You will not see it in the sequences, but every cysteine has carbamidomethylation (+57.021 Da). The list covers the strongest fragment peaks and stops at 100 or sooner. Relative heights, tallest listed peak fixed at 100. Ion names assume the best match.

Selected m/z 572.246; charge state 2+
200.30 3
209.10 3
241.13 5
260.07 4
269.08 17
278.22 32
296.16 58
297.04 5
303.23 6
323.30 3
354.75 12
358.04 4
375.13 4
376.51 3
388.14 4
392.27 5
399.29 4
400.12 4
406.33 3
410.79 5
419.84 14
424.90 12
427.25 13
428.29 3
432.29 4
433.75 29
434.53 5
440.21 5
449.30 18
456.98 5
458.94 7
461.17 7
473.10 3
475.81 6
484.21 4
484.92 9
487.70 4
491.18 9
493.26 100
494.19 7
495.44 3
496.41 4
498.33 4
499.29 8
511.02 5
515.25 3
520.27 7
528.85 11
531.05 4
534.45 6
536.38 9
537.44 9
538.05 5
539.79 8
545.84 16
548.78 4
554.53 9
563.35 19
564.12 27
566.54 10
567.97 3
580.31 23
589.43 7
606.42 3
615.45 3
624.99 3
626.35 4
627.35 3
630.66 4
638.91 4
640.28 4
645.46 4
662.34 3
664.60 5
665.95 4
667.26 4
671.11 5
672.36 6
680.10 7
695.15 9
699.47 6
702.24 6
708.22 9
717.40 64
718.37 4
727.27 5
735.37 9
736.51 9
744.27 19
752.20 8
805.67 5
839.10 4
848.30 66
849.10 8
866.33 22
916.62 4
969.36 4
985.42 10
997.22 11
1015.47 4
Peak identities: 278.22 [y2 +MK] | 392.27 [y3 +N] | 449.30 [y4 +G] | 580.31 [y5 +M] | 717.40 [y6 +H] | 848.30 [y7 +M] | 985.42 [y8 +H] | 493.26 [y8++] | 528.85 [y9++ +A] | 296.16 [b3 +SAH] | 427.25 [b4 +M] | 564.12 [b5 +H] | 695.15 [b6 +M] | 752.20 [b7 +G] | 866.33 [b8 +N] | 433.75 [b8++] | 997.22 [b9 +M] | 399.29 [a4] | 424.90 [y7++ or b8-H2O++] | 428.29 [b4 isotope] | 718.37 [y6 isotope] | 849.10 [y7 isotope]
Candidates, best first:
  SAHMHMGNMK, 99%
Molecular formula: C45H74N16O13S3 | Monoisotopic mass: 1142.4783 Da | Matched intensity: 53% | Backbone bonds with an ion: 9 of 9 | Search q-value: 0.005 | Termini: one end was not made by the enzyme | Stretches of unproven order: none

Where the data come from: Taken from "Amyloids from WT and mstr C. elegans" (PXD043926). Material from Caenorhabditis elegans was analysed. The sample: strain: N2; genotype: wild type; material: whole worms; time: young adult; extract: amyloid enrichment (water-recovered, NaCl-precipitated insoluble fraction). Proteolysis was carried out with trypsin. Peptides were fragmented with HCD and the spectra were recorded on Orbitrap Fusion Lumos. Low-resolution MS/MS; allow 0.5 m/z on fragment masses.